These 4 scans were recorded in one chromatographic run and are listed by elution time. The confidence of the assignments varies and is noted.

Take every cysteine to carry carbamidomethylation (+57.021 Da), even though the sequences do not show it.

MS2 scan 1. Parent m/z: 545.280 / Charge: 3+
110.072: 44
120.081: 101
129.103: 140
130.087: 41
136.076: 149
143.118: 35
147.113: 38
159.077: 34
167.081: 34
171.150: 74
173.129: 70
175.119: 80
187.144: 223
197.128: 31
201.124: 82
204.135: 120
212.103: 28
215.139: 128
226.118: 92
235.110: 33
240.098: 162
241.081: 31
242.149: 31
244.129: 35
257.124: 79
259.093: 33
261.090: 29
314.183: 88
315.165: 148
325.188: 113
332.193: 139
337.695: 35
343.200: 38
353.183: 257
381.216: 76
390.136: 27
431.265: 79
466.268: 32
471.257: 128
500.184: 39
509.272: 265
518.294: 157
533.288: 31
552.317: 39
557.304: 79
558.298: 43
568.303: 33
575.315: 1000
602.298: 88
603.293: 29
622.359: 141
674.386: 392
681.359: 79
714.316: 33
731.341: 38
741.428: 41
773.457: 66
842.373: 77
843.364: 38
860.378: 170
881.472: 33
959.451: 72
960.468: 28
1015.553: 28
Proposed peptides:
1. TLQQMEEVVGSVQGK picked at isotope +1 - fairly confident, 90%
Formula: C68H117N19O25S
Calculated mass: 1631.8189 Da
Matched intensity: 66%
Taxon: Homo sapiens
Explained peaks: 129.103 y1-H2O; 130.087 y1-NH3; 147.113 y1; 187.144 a2; 197.128 b2-H2O; 204.135 y2; 215.139 b2; 226.118 internal VGS-H2O; 241.081 internal EE-H2O; 242.149 internal LQ; 244.129 internal VGS; 257.124 internal QQ; 259.093 internal EE; 261.090 internal ME; 314.183 y3-H2O; 315.165 y3-NH3; 325.188 b3-H2O; 332.193 y3; 337.695 y7++; 343.200 b3; 390.136 internal MEE; 431.265 y4; 471.257 b4; 518.294 y5; 557.304 y6-H2O; 575.315 y6; 602.298 b5; 674.386 y7; 714.316 b6-NH3; 731.341 b6; 773.457 y8; 842.373 b7-H2O; 843.364 b7-NH3; 860.378 b7; 959.451 b8

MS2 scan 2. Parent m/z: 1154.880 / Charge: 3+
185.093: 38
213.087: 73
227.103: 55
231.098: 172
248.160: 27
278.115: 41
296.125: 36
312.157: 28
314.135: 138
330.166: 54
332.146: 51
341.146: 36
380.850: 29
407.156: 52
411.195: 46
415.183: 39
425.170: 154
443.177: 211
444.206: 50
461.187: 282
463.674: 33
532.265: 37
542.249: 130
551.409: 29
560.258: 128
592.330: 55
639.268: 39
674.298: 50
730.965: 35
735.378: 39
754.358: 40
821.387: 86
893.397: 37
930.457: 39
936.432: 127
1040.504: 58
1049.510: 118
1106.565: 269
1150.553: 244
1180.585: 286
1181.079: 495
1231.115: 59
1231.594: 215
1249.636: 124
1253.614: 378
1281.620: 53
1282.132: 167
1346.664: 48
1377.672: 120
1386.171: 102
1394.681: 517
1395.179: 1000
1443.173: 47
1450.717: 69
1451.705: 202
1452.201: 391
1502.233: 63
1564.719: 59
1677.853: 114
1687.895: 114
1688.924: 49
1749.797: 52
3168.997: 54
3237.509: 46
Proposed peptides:
1. ETTEVNPETTPEVTN[+0.9840]AALDEAVTIDNDKDTTK - leaning, 70%
2. ETTEVNPETTPEVTNAALDEAVTIDNDKDTTK picked at isotope +1 - doubtful, 25%
Taxon: Homo sapiens
Explained peaks, taking the likeliest candidate: 213.087 b2-H2O; 227.103 internal PE; 231.098 b2; 248.160 y2; 312.157 internal TEV-H2O; 314.135 b3-H2O; 330.166 internal TEV; 332.146 b3; 341.146 internal NPE; 415.183 internal DEAV; 443.177 b4-H2O; 461.187 b4; 532.265 a5; 542.249 b5-H2O; 560.258 b5; 592.330 y5; 674.298 b6; 821.387 y7; 936.432 y8; 1049.510 y9; 1150.553 y10; 1181.079 y22++; 1231.594 y23++; 1249.636 y11; 1282.132 y24++; 1346.664 y25++; 1386.171 y26-H2O++; 1395.179 y26++; 1443.173 y27-H2O++; 1452.201 y27++; 1564.719 y14

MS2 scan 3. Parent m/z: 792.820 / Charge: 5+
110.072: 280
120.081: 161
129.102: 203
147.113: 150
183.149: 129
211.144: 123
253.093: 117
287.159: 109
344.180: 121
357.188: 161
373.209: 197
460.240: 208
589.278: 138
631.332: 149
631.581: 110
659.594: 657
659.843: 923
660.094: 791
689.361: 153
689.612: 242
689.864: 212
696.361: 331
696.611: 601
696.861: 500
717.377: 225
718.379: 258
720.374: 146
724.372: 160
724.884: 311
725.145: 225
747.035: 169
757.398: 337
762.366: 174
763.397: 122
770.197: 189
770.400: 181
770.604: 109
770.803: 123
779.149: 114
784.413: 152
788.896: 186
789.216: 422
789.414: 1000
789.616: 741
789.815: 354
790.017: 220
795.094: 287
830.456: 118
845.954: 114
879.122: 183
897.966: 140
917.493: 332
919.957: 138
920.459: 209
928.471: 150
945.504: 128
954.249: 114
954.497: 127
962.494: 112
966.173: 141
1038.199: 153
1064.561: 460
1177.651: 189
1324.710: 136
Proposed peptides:
1. LPNDSRVERRFHFSQSLTVIHDFLFSLKESPEK picked at isotope +1 - fairly confident, 85%
Formula: C179H276N50O52
Calculated mass: 3958.0490 Da
Matched intensity: 46%
Taxon: Homo sapiens
Explained peaks: 110.072 H immonium; 120.081 F immonium; 129.102 y1-H2O; 147.113 y1; 183.149 a2; 211.144 b2; 373.209 y3; 460.240 y4; 589.278 y5; 717.377 y6; 718.379 y6 isotope; 720.374 y12++; 724.372 b18+++; 757.398 b19+++; 788.896 y13++; 789.216 parent-NH3^5; 789.414 parent-NH3^5 isotope; 789.616 parent-NH3^5 2nd isotope; 789.815 parent-NH3^5 3rd isotope; 795.094 b20+++; 830.456 y7; 879.122 b22+++; 917.493 y8; 945.504 y16++; 1064.561 y9; 1177.651 y10; 1324.710 y11

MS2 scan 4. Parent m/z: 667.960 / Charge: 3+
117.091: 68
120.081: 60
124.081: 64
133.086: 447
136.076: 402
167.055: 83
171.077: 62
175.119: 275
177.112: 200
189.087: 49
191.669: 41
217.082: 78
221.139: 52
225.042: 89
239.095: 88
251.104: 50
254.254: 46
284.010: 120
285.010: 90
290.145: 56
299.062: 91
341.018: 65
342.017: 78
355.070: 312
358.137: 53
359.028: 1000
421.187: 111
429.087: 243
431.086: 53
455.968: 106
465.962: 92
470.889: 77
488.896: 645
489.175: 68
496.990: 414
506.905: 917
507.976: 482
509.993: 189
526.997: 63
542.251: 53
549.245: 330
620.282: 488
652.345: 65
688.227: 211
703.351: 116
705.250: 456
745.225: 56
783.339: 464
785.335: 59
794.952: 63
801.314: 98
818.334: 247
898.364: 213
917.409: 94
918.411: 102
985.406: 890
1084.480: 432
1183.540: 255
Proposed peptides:
1. TDMDNQIVVSDYAQMDR picked at isotope +1 - fairly confident, 90%
Formula: C81H129N23O32S2
Calculated mass: 1999.8615 Da
Matched intensity: 44%
Taxon: Homo sapiens
Explained peaks: 136.076 Y immonium; 175.119 y1; 189.087 a2; 217.082 b2; 290.145 y2; 358.137 internal DNQ; 421.187 y3; 489.175 internal MDNQ; 549.245 y4; 620.282 y5; 688.227 b6-NH3; 705.250 b6; 783.339 y6; 801.314 b7-NH3; 818.334 b7; 898.364 y7; 917.409 b8; 918.411 b8 isotope; 985.406 y8; 1084.480 y9; 1183.540 y10

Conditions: Sample source (organism): Homo sapiens. The protease here was trypsin. Fragmentation = HCD.